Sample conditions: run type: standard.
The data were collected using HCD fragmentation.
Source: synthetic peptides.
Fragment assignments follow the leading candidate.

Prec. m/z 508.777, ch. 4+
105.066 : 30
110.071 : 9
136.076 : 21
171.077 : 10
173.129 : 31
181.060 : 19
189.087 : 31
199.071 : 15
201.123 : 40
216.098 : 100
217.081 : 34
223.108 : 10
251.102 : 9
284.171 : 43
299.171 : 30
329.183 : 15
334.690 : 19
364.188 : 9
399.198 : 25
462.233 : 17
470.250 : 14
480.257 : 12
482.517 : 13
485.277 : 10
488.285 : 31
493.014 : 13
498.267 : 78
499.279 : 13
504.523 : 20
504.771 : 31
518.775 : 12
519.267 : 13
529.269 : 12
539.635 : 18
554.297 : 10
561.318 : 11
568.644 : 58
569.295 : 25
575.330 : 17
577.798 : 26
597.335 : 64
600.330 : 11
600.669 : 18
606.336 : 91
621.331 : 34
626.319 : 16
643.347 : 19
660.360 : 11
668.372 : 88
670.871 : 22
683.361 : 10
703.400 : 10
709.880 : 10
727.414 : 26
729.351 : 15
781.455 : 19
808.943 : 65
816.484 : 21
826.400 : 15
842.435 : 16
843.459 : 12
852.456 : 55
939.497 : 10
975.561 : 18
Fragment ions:
284.171 → y2 +HK
399.198 → y3 +D
498.267 → y4 +V
597.335 → y5 +V
299.171 → y5++
668.372 → y6 +A
334.690 → y6++
781.455 → y7 +L
975.561 → y9 +PP
488.285 → y9++
621.331 → y11++ +HE
670.871 → y12++ +V
727.414 → y13++ +L
485.277 → y13+++
808.943 → y14++ +Y
539.635 → y14+++
852.456 → y15++ +S
568.644 → y15+++
606.336 → y16+++ +L
216.098 → b2 +SQ
329.183 → b3 +L
529.269 → b9++
577.798 → b10++ +P
626.319 → b11++ +P
480.257 → y4-H2O
843.459 → y15-H2O++
199.071 → b2-NH3
504.523 → parent-NH3++++
173.129 → LS-CO internal
201.123 → LS internal
223.108 → SY-CO internal
251.102 → SY internal
364.188 → LSY internal
110.071 → imm H
136.076 → imm Y
504.771 → parent-NH3++++ isotope
Interpretation: SQLSYLVHEPPLAVVDHK
Confidence in the match: 99%
Could also be: n/a
Modifications: none; Formula: C93H146N24O27; Theoretical neutral mass: 2031.0789 Da; Order taken from the database: S1-Q2, H8-E9, H17-K18